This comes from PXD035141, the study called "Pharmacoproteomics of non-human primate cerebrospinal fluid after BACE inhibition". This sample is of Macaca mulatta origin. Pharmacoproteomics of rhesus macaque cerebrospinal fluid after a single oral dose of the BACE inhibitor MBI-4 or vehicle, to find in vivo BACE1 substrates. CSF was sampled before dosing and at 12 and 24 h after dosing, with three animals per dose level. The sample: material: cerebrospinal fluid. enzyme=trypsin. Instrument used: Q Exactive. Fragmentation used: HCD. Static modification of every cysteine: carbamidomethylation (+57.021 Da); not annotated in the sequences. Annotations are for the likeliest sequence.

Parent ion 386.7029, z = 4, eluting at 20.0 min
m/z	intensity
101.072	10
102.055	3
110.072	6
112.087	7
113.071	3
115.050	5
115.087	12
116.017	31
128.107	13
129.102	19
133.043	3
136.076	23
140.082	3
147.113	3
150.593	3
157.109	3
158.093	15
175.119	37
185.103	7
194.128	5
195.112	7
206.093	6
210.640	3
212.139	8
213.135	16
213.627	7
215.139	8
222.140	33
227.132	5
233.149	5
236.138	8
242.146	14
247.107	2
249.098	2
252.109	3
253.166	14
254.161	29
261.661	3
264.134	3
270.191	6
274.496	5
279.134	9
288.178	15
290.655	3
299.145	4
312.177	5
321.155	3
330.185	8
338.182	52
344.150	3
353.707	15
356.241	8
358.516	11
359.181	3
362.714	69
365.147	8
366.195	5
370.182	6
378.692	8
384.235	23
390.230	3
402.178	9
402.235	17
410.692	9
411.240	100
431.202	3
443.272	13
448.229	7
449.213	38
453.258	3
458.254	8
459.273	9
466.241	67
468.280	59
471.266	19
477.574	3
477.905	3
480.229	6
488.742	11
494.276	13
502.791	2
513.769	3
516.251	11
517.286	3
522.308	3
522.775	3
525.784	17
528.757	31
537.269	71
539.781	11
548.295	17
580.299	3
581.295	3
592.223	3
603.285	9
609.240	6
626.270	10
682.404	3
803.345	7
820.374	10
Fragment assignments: 101.072 immonium Q, 112.087 immonium R-NH3, 115.050 int GG, 133.043 immonium C(cam), 136.076 immonium Y, 157.109 y1-H2O, 158.093 y1-NH3, 175.119 y1, 195.112 int PP, 227.132 b5-H2O^2, 236.138 b5^2, 242.146 b7^3, 253.166 b2-NH3, 254.161 int PR, 270.191 b2, 274.496 b8^3, 321.155 y2-NH3, 338.182 y2, 353.707 b7-H2O^2, 356.241 a4, 358.516 y8^3, 362.714 b7^2, 384.235 b4, 402.178 y6-NH3^2, 402.235 b8-H2O^2, 410.692 y6^2, 411.240 b8^2, 443.272 a5, 448.229 y3-H2O, 449.213 y3-NH3, 453.258 b5-H2O, 466.241 y3, 471.266 b5, 477.574 y12^3, 477.905 y12^3 13C, 480.229 y7-NH3^2, 488.742 y7^2, 528.757 y8-NH3^2, 537.269 y8^2, 539.781 b10^2, 609.240 y4-NH3, 626.270 y4, 803.345 y6-NH3, 820.374 y6
Suggested sequence: LRGGSPRPPCQYR
Assignment confidence: very strong, 99%
Formula: C65H106N24O18S
Precursor mass error: -0.8 ppm
Explained intensity: 64%
Backbone bonds with an ion: 11 of 12
Neutral mass: 1542.782 Da